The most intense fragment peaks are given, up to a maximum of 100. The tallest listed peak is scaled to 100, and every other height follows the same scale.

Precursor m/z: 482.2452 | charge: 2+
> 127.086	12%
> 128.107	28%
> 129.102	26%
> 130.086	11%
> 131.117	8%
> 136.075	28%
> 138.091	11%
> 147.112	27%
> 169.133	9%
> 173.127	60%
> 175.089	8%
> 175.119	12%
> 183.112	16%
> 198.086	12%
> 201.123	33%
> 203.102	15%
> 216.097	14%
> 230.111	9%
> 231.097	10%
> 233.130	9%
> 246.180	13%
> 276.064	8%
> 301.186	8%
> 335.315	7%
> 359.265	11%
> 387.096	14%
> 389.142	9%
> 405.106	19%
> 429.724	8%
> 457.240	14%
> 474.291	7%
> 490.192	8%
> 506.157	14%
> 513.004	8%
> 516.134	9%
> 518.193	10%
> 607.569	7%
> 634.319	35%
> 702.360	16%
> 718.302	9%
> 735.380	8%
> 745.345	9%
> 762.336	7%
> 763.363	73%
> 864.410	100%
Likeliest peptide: VTEC[Carbamidomethyl]DIVK (almost certain)
Modifications: carbamidomethylation on C4
Chemical formula: C40H70N10O15S
Calculated mass: 962.4743 Da
Intensity explained: 67%
Cleavages seen: 7 of 7
Protein match: RNA-binding protein rnp-1 (rnp-1, Q10667)
Organism: Caenorhabditis elegans
Neutral mass: 962.476 Da
Residues the ladder does not order: none
Peaks accounted for:
  129.10 y(1)-H2O
  130.09 y(1)-NH3
  147.11 y(1)
  173.13 a(2)
  183.11 b(2)-H2O
  201.12 b(2)
  203.10 internal TE-CO
  231.10 internal TE
  246.18 y(2)
  276.06 internal C[Carbamidomethyl]D
  359.27 y(3)
  387.10 internal EC[Carbamidomethyl]D-H2O
  405.11 internal EC[Carbamidomethyl]D
  474.29 y(4)
  490.19 b(4)
  506.16 internal TEC[Carbamidomethyl]D
  518.19 internal EC[Carbamidomethyl]DI
  634.32 y(5)
  718.30 b(6)
  745.35 y(6)-H2O
  763.36 y(6)
  864.41 y(7)

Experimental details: Source species: Caenorhabditis elegans. Recorded for this sample: material: embryos; treatment: heat stress (26 °C); extract: GFP-Trap immunoprecipitation. The proteins underwent trypsin digestion. The measurements used Orbitrap Exploris 480 as the mass spectrometer and HCD for fragmentation.